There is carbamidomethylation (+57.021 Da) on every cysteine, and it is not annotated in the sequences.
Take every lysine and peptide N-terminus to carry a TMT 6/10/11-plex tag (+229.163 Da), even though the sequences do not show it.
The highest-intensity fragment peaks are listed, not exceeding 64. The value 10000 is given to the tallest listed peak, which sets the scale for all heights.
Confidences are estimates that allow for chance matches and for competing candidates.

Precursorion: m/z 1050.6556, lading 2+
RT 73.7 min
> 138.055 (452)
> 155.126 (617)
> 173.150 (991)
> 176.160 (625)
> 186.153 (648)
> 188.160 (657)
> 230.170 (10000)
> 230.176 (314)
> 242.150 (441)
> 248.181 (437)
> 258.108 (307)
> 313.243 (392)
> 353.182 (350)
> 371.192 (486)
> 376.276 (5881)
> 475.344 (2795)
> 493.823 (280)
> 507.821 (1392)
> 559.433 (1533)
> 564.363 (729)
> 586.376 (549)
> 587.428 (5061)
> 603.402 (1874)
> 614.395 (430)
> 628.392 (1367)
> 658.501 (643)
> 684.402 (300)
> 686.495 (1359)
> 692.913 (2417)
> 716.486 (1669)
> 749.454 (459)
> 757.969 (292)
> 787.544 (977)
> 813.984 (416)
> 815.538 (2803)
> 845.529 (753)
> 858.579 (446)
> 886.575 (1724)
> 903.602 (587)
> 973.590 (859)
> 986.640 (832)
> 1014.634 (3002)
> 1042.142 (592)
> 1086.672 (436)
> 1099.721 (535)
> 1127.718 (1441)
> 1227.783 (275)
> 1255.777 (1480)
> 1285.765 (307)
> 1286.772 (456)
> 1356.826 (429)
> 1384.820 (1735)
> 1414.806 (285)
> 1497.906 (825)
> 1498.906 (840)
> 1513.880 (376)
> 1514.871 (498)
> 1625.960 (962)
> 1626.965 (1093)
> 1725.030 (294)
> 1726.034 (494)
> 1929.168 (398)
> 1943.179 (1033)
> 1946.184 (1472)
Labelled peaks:
| m/z | ion |
|---|---|
| 376.276 | y1 |
| 475.344 | y2 |
| 603.402 | y3 |
| 716.486 | y4 |
| 845.529 | y5 |
| 973.590 | y6 |
| 1086.672 | y7 |
| 1285.765 | y9 |
| 1414.806 | y10 |
| 1513.880 | y11 |
| 587.428 | b1 |
| 686.495 | b2 |
| 815.538 | b3 |
| 886.575 | b4 |
| 1014.634 | b5 |
| 1127.718 | b6 |
| 564.363 | b6++ |
| 1255.777 | b7 |
| 628.392 | b7++ |
| 1384.820 | b8 |
| 692.913 | b8++ |
| 1497.906 | b9 |
| 749.454 | b9++ |
| 1625.960 | b10 |
| 1725.030 | b11 |
| 586.376 | y3-NH3 |
| 684.402 | b8-NH3++ |
| 559.433 | a1 |
| 658.501 | a2 |
| 787.544 | a3 |
| 858.579 | a4 |
| 986.640 | a5 |
| 1099.721 | a6 |
| 1227.783 | a7 |
| 1356.826 | a8 |
| 1042.142 | prec-NH3++ |
| 242.150 | int. QL |
| 258.108 | int. QE |
| 353.182 | int. LQE-H2O |
| 371.192 | int. LQE |
| 230.170 | tag ion |
| 1286.772 | y9 isotope |
| 1498.906 | b9 isotope |
| 1514.871 | y11 isotope |
| 1626.965 | b10 isotope |
| 1726.034 | b11 isotope |
ID: KVEAQLQELQVK
Certainty: 99%
Not ruled out: nothing close
Formula: C86[13C]12H169N20[15N]3O26
Theoretical neutral mass: 2099.2923 Da
Bonds covered: 11 of 11
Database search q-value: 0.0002
From protein: Myosin-9 (MYH9, P35579)
Position in protein: 1249-1260
Observed mass: 2099.297 Da
Order not shown by the fragments: none

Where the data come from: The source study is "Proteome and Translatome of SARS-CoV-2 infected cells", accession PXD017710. Species of origin: Homo sapiens. Sample conditions: run type: fraction series; material: cells; fraction: 5. The digest was prepared with trypsin. Acquisition: HCD on Q Exactive HF.